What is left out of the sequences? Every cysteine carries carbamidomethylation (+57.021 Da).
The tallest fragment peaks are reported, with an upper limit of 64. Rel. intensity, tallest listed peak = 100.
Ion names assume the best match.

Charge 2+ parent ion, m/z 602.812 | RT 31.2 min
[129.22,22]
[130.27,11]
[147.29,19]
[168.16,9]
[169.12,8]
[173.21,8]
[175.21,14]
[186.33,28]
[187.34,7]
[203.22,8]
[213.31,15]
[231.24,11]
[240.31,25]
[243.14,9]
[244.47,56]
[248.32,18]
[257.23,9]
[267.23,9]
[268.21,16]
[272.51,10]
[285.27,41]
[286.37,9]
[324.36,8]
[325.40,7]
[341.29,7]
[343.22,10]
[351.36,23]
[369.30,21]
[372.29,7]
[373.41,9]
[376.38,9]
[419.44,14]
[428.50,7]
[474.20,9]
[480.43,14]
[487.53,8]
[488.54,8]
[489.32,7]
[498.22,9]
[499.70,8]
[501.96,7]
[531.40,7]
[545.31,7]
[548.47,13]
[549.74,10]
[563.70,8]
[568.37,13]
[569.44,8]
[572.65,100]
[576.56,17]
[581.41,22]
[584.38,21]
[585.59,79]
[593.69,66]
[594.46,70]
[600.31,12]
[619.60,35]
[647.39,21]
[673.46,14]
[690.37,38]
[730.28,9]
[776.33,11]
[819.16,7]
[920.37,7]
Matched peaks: {"147.29": "y1", "248.32": "y2", "419.44": "y3", "548.47": "y4", "619.60": "y5", "690.37": "y6", "186.33": "b2", "285.27": "b3", "129.22": "y1-H2O", "531.40": "y4-NH3", "168.16": "b2-H2O", "267.23": "b3-H2O", "268.21": "b3-NH3", "369.30": "b4-NH3", "568.37": "b6-H2O", "257.23": "a3", "593.69": "precursor-H2O++"}
Call: QGVTEAAEK(carb)TK
Certainty: very likely
Next best: none
Mods: carbamylation on K9 | Elemental formula: C49H85N15O20 | Monoisotopic mass: 1203.6095 Da | Bond coverage: 8 of 10

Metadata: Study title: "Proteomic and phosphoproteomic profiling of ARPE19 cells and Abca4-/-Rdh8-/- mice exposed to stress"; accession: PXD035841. The study's record names Homo sapiens and Mus musculus. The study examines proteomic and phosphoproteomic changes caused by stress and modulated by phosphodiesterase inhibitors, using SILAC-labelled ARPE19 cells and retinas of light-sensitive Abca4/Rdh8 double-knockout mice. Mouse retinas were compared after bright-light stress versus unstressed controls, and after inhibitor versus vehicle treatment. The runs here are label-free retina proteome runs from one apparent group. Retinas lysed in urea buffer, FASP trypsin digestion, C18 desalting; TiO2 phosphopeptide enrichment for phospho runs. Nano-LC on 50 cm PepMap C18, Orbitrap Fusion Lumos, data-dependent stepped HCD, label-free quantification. Experimental condition: genotype: Abca4-/-Rdh8-/- double knockout; material: retina. Peptides were produced with trypsin as the protease. The peptide ions were fragmented by HCD; the mass spectrometer was Orbitrap Fusion Lumos. Fragment tolerance: 0.5 m/z.